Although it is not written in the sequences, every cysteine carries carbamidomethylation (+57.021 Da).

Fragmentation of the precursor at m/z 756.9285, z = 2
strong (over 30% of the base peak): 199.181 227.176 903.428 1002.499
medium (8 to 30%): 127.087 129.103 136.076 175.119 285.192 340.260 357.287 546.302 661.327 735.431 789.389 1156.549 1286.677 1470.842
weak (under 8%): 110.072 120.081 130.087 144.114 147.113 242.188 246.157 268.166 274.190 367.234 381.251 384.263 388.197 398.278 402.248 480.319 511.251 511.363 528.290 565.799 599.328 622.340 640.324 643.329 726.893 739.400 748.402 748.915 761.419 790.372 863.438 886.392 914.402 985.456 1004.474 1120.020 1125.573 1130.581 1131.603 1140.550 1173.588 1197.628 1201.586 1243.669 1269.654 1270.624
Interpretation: ILLK(carb)VNQDGSQVR
Confidence: 0.90
Modified residues: carbamylation on K4; Molecular formula: C64H113N21O21; Precursor error: +0.3 ppm; Share of listed intensity explained: 65%
Peak labels: 175.119 (y1) | 274.190 (y2) | 402.248 (y3) | 546.302 (y5) | 661.327 (y6) | 789.389 (y7) | 903.428 (y8) | 1002.499 (y9) | 1173.588 (y10) | 1286.677 (y11) | 227.176 (b2) | 340.260 (b3) | 511.363 (b4) | 528.290 (y5-H2O) | 886.392 (y8-NH3) | 1269.654 (y11-NH3) | 199.181 (a2) | 285.192 (internal-LK(carb)) | 384.263 (internal-LK(carb)V) | 398.278 (internal-LLK(carb))

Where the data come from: The sample was prepared from Enterobacter cloacae. Sample conditions: strain: ATCC 23355; material: cell lysate; extract: streptavidin enrichment of click-labelled proteins. The peptides result from digestion with trypsin. The instrument was Q Exactive Plus. Peaks come from MaxQuant's processed lists, in which most multiply charged fragments are given as 1+.